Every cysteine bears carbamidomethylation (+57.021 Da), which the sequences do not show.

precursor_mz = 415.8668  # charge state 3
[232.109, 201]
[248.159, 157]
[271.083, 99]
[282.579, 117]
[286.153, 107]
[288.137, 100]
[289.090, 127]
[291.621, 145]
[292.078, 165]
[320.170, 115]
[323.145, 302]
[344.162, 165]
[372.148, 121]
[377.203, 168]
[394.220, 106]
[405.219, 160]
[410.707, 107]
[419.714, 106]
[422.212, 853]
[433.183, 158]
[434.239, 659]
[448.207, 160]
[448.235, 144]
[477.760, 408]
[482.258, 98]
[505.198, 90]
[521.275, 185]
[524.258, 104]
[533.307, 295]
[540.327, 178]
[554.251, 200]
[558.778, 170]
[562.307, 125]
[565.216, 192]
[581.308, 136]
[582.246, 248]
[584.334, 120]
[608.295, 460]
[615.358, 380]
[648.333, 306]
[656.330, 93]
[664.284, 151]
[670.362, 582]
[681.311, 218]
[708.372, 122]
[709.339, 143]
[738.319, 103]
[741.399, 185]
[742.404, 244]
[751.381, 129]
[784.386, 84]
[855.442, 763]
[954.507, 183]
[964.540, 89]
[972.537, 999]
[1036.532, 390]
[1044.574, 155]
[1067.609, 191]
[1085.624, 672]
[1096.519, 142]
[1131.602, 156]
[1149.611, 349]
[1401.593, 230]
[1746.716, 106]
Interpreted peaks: 422.212 [int. VNAH] | 855.442 [y7] | 434.239 [y3] | 670.362 [y5] | 477.760 [y8^2] | 323.145 [int. NAH] | 533.307 [y4] | 741.399 [y6] | 954.507 [y8] | 292.078 [b2] | 248.159 [y2] | 1096.519 [y9-18] | 419.714 [y7-17^2] | 524.258 [int. HVWT]
Possible sequences:
- MCVNAHVWTK - high
Calculated mass: 1244.5794 Da; Precursor error: -0.7 ppm; Matched intensity: 33%; Bond coverage: 7 of 9; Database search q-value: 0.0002; Protein: Oxysterol-binding protein-related protein 11 (Osbpl11, Q8CI95); Residues: 532-541; Taxon: Mus musculus; Precursor neutral mass: 1244.579 Da; Stretches of unproven order: M1-C2, T9-K10

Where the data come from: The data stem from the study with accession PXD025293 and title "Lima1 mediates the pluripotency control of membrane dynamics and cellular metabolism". This one is from Mus musculus. Cleavage enzyme: trypsin. Spectra from timsTOF Pro. Fragment peaks have been charge-reduced to 1+ wherever their charge could be determined.